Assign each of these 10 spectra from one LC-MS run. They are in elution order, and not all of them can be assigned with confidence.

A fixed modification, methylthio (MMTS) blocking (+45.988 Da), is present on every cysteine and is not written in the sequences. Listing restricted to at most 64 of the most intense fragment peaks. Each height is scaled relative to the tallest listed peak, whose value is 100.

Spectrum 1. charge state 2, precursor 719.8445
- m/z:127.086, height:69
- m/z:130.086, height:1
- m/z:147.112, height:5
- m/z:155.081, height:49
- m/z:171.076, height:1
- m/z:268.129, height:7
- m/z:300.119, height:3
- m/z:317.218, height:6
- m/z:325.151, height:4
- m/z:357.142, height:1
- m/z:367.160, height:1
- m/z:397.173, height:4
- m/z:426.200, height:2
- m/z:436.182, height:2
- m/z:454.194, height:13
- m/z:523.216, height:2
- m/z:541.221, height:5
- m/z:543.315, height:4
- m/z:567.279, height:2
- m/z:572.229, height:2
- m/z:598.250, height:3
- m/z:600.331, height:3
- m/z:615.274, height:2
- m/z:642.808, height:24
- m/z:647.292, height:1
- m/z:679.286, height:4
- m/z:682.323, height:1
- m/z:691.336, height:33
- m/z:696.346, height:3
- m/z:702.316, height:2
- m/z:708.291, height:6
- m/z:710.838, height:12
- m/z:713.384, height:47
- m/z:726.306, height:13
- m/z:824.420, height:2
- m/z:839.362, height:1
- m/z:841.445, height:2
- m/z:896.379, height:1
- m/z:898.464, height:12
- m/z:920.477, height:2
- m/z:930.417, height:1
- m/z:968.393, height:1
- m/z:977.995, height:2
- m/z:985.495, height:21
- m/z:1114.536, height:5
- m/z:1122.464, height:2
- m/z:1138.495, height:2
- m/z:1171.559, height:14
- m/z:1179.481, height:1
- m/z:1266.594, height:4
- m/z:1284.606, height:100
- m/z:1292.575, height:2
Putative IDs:
1) (pyro)-QLNDSGPYMRFK [tentative]
Labelled peaks:
- 130.086: y1-NH3
- 147.112: y1
- 426.200: a4
- 436.182: b4-H2O
- 454.194: b4
- 523.216: b5-H2O
- 541.221: b5
- 598.250: b6
- 710.838: p-H2O++
- 824.420: y6-NH3
- 841.445: y6
- 898.464: y7
- 985.495: y8
- 1292.575: b11

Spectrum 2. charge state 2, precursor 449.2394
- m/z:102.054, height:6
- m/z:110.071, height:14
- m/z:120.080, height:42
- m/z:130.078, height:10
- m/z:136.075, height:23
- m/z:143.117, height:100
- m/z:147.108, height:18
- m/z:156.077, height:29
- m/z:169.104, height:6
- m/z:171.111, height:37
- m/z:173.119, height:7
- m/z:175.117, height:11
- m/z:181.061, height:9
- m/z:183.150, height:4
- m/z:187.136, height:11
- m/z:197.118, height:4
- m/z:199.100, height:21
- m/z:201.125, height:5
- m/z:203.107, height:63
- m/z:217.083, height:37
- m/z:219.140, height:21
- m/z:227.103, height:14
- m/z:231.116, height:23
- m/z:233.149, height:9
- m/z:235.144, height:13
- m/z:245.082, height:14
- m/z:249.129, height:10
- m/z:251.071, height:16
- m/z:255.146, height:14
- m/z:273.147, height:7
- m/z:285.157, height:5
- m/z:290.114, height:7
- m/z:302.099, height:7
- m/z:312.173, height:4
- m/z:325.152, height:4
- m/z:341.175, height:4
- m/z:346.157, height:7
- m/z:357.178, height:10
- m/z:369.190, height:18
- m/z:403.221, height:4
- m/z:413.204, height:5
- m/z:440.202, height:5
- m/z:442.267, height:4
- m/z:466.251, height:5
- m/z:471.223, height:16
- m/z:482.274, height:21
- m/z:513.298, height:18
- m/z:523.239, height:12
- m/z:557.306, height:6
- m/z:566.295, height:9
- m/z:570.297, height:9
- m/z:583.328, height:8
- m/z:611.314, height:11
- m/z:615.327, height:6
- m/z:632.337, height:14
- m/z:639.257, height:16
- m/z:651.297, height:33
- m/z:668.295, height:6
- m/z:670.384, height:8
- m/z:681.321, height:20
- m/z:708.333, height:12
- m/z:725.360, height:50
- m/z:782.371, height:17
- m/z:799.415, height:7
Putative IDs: unassigned

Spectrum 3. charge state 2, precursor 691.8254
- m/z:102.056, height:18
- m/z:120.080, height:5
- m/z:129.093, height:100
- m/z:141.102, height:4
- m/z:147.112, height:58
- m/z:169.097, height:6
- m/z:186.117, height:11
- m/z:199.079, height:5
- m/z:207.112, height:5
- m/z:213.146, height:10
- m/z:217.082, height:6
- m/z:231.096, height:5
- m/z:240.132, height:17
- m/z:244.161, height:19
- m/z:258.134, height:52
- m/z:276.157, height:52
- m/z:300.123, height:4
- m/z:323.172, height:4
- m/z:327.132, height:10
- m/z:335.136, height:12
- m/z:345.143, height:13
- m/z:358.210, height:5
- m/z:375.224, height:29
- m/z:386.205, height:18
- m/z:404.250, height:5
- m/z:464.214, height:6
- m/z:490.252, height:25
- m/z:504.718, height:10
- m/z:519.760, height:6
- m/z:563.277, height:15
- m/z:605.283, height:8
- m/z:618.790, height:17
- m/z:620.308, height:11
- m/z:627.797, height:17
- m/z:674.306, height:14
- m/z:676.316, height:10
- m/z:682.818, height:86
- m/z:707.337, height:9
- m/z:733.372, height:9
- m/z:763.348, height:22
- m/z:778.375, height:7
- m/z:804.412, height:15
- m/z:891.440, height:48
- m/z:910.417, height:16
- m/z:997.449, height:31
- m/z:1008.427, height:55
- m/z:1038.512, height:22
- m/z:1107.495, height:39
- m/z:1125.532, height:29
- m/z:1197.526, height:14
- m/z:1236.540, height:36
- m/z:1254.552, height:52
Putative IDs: unassigned

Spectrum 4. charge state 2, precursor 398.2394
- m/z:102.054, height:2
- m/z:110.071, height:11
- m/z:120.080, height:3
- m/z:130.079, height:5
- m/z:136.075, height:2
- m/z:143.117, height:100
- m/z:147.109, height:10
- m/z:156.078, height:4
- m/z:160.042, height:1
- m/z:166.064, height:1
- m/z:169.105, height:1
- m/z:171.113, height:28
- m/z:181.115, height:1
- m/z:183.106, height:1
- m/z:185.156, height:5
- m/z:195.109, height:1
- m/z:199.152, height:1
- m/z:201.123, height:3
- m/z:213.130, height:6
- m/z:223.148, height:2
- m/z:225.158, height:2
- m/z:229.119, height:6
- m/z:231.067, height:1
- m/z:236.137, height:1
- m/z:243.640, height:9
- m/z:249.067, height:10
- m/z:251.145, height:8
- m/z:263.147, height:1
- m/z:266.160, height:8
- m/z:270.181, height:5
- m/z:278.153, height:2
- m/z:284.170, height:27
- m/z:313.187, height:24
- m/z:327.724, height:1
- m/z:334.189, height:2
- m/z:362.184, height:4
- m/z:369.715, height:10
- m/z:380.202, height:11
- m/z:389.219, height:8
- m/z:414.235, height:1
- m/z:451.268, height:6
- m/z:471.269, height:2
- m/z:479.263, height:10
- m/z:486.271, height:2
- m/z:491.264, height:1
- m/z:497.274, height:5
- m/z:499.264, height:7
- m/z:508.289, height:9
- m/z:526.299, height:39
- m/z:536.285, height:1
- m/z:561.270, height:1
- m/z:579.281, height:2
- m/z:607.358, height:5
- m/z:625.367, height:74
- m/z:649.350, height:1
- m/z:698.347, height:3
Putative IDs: unknown

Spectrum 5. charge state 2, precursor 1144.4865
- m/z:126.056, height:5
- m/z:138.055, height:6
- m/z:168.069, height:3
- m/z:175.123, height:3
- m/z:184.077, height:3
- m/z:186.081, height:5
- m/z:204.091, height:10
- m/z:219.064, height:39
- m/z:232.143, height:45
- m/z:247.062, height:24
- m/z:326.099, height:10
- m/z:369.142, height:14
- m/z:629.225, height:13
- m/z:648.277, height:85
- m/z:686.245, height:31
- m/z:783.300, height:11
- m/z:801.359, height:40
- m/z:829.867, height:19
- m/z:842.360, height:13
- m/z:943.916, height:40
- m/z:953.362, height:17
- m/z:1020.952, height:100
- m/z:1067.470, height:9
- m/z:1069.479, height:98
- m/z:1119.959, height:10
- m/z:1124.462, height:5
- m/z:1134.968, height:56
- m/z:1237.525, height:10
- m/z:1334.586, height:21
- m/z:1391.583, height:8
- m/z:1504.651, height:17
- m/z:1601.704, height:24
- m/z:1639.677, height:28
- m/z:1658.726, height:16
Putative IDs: no reliable match

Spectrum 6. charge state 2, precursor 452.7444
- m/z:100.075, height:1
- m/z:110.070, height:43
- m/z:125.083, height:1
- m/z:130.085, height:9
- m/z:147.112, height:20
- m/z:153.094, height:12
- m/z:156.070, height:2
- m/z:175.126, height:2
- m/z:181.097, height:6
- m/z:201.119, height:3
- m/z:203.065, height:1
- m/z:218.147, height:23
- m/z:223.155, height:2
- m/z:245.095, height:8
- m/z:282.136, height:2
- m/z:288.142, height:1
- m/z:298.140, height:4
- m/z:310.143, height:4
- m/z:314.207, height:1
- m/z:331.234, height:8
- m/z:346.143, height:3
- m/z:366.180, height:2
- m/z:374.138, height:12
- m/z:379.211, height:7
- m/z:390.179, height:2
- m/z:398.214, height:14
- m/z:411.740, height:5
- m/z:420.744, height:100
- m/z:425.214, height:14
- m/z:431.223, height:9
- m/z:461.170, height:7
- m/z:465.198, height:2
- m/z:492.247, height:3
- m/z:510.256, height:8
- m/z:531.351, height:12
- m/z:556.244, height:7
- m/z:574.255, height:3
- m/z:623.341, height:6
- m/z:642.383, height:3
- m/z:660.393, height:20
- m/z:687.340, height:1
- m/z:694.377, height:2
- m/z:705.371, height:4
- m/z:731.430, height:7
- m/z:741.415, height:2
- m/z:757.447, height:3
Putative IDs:
1) M(ox)DTPILAK [leaning]
Labelled peaks:
- 130.085: y1-NH3
- 147.112: y1
- 218.147: y2
- 314.207: y3-NH3
- 331.234: y3
- 420.744: p-CH4SO++
- 461.170: b4
- 510.256: b5-CH4SO
- 556.244: b5-H2O
- 574.255: b5
- 623.341: b6-CH4SO
- 687.340: b6
- 694.377: b7-CH4SO
- 757.447: y7

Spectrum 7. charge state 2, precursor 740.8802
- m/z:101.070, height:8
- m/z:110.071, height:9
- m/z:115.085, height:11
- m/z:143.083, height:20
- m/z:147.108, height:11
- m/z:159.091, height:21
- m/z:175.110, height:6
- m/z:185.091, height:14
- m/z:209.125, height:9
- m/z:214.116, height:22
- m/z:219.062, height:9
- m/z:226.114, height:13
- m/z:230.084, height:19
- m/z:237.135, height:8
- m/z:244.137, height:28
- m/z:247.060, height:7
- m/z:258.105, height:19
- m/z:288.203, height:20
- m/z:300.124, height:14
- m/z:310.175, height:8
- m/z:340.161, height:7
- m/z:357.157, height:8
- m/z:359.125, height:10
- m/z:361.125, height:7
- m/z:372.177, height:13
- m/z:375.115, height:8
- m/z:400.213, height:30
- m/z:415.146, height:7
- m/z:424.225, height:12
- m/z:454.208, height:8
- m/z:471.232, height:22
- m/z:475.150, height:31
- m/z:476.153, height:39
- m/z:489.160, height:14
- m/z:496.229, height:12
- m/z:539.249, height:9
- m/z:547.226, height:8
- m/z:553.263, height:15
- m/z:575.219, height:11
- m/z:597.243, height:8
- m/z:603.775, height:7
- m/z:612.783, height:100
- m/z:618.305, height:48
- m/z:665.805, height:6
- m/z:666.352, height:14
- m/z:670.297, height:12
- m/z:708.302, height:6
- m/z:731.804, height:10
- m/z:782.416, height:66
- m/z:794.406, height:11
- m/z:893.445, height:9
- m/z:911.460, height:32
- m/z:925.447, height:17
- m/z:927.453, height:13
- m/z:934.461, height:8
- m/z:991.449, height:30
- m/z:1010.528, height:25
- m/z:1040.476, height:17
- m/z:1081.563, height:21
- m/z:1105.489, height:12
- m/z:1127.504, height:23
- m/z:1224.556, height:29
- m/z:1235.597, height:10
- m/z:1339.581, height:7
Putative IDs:
1) VNWAVEPGQQQPK [fairly confident]
Molecular formula: C66H101N19O20; Bonds covered: 5 of 12; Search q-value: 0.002; Taxon: Heligmosomoides polygyrus
Labelled peaks:
- 101.070: imm(Q)
- 159.091: imm(W)
- 214.116: b2
- 454.208: b4-NH3
- 471.232: b4
- 782.416: y7
- 893.445: y8-H2O
- 911.460: y8
- 1010.528: y9
- 1081.563: y10

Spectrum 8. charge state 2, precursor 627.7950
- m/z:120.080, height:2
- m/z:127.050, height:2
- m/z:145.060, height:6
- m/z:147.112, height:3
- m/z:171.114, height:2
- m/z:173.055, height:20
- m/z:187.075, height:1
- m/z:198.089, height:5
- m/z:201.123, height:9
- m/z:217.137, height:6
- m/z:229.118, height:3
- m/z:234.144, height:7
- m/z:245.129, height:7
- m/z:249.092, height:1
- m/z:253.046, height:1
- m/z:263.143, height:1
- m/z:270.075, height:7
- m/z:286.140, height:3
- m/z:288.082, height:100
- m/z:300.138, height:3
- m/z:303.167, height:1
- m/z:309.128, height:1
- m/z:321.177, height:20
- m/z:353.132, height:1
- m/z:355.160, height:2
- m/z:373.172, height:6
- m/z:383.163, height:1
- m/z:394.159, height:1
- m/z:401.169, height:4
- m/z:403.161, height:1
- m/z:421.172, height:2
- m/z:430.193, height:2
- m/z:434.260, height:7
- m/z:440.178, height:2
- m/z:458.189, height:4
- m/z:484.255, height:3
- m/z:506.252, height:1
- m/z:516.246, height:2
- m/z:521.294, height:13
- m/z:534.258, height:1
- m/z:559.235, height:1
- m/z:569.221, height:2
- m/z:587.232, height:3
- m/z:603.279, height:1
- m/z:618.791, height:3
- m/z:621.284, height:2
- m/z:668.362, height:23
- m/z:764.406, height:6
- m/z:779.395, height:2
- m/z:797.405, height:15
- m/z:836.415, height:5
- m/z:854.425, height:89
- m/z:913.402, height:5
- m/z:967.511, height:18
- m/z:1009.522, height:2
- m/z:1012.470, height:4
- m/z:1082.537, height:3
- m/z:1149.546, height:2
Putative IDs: no reliable match

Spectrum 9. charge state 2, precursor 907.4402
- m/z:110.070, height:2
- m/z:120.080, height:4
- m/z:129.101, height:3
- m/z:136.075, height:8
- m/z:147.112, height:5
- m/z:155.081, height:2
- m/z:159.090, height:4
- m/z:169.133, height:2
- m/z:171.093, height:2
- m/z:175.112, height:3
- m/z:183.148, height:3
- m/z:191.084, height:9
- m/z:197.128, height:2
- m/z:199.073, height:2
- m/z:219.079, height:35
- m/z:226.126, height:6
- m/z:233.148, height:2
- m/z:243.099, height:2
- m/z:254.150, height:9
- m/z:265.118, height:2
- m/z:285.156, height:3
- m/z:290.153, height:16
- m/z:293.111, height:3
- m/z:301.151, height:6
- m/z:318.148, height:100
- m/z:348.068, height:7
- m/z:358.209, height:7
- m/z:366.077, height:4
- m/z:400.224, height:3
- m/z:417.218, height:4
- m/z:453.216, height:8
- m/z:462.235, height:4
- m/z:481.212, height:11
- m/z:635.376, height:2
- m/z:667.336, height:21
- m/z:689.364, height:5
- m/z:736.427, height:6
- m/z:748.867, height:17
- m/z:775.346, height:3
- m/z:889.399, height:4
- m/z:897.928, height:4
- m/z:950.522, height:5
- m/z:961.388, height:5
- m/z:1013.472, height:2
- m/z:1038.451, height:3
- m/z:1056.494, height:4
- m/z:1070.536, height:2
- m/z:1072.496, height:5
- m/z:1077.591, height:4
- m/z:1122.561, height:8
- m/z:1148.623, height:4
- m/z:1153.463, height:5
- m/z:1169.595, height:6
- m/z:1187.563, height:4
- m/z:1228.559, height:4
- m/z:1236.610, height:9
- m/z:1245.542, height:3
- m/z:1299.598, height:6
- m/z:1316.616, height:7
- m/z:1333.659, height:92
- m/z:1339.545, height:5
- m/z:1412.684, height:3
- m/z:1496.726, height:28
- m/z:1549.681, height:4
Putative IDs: no confident match

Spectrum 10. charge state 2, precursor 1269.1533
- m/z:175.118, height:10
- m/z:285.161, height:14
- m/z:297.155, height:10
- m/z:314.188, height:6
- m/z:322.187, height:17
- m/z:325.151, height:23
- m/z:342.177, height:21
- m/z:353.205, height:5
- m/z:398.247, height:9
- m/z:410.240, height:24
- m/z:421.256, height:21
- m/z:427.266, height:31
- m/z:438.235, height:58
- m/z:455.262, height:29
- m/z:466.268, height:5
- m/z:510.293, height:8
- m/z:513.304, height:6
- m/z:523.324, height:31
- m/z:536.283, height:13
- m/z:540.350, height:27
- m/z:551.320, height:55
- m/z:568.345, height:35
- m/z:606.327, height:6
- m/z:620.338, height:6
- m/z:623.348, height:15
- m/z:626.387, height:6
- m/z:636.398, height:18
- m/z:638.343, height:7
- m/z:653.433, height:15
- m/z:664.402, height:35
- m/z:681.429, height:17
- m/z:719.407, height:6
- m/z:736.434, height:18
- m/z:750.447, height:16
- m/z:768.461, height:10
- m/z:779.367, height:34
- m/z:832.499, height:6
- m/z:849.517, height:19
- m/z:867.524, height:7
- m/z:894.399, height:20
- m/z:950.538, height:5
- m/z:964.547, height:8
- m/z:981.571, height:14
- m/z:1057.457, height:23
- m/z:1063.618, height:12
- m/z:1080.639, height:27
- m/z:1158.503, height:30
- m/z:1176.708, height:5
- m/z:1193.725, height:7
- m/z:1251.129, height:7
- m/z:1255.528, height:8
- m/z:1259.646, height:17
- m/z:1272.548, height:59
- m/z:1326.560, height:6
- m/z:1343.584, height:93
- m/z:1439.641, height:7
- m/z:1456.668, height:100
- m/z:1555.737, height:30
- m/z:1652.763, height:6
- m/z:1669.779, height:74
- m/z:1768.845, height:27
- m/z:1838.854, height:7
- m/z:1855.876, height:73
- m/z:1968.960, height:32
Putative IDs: none found

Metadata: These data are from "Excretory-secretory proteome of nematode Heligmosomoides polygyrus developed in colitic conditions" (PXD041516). Species sampled: Heligmosomoides polygyrus bakeri. Conditions of this sample: material: excretory-secretory products; time: L4 stage (6 days post infection). Protease: trypsin. For these measurements the instrument was LTQ Orbitrap Elite.